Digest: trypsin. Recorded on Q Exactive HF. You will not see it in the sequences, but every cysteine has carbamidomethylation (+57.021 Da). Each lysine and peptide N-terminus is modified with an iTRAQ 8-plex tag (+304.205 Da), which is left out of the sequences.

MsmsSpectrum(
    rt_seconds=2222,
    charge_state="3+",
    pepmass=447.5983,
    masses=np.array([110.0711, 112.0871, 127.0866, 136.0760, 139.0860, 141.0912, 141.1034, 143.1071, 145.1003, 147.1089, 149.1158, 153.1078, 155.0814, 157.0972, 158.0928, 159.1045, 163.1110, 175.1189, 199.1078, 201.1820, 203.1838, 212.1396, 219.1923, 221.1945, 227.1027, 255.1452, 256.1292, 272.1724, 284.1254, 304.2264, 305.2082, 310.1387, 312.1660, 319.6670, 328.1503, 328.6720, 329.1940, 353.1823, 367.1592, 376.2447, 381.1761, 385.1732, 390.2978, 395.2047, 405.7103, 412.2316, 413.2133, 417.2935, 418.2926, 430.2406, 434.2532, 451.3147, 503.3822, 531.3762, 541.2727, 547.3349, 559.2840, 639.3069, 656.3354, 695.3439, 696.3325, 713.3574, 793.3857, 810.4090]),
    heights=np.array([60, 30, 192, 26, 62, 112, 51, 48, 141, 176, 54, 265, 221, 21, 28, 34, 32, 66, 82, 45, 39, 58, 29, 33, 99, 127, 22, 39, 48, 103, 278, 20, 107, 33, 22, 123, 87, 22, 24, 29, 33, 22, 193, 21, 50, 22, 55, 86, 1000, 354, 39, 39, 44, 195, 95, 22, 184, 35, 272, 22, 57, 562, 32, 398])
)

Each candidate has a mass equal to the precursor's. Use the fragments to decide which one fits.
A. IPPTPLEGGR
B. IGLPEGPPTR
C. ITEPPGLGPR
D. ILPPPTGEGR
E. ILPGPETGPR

It's E: ILPGPETGPR.

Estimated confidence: almost certain
Annotated peaks:
  418.2926 b1
  713.3574 y7
  810.4090 y8
  430.2406 y4
  656.3354 y6
  155.0814 internal PG
  531.3762 b2
  390.2978 a1
  127.0866 internal PG-CO
  559.2840 y5
  255.1452 y2-NH3
  328.6720 y6++
  312.1660 y3-NH3
  227.1027 internal PE
  541.2727 y5-H2O
  329.1940 y3
  199.1078 internal PE-CO
  175.1189 y1
  696.3325 y7-NH3
  413.2133 y4-NH3
  405.7103 y8++
  284.1254 internal GPE
  503.3822 a2
  272.1724 y2
  639.3069 y6-NH3
  319.6670 y6-H2O++
  381.1761 internal PGPE
  793.3857 y8-NH3
  112.0871 Imm-R-NH3
  158.0928 y1-NH3
  695.3439 y7-H2O
  328.1503 internal PET
  256.1292 internal TGP
  385.1732 internal GPET
  412.2316 y4-H2O
  310.1387 internal PET-H2O